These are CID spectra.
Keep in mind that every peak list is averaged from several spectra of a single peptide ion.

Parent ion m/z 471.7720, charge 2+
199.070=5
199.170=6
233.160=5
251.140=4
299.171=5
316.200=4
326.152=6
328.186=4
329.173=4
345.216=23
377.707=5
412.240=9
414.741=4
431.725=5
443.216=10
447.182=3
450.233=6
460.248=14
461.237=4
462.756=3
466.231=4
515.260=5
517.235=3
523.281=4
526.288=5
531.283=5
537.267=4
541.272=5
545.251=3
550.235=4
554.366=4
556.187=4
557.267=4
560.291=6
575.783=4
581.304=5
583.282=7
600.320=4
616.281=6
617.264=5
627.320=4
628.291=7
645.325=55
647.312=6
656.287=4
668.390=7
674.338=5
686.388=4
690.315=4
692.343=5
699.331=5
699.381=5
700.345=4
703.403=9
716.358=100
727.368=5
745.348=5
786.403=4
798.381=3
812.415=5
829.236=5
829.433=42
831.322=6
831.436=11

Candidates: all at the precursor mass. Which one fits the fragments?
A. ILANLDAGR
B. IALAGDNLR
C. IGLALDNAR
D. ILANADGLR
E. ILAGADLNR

D. Tally of matched b and y ions: 5 for A, 2 for B, 1 for C, 7 for D and 3 for E.

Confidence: high, 99%
Annotated peaks: 345.216 -> y3 | 460.248 -> y4 | 531.283 -> y5 | 645.325 -> y6 | 716.358 -> y7 | 829.433 -> y8 | 412.240 -> b4 | 328.186 -> y3-NH3 | 443.216 -> y4-NH3 | 627.320 -> y6-H2O | 628.291 -> y6-NH3 | 699.331 -> y7-NH3 | 812.415 -> y8-NH3 | 581.304 -> b6-NH3 | 199.170 -> a2 | 462.756 -> precursor-H2O^2 | 299.171 -> int(LAN) | 700.345 -> y7-NH3 iso1